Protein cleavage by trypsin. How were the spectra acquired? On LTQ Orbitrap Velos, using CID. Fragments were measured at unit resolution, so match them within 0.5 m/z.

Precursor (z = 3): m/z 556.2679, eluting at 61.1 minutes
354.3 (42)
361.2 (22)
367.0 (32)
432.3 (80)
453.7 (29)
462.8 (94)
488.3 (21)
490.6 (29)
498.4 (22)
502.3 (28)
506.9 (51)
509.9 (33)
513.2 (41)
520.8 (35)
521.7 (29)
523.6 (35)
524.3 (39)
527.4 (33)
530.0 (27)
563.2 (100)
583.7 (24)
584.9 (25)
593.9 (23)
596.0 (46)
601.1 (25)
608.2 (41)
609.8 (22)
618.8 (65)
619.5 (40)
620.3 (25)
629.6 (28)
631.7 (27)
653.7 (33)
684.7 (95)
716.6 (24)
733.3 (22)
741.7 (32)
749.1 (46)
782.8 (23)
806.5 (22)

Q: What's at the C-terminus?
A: R = arginine.

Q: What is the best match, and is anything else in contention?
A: DVKVNGFTNEMAADR (prob. 99%)

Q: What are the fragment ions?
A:
y3+ +ADR	361.2
y4+ +A	432.3
y5+ +M	563.2
y7+ +NE	806.5
b9++	488.3
b12++ +EMA	653.7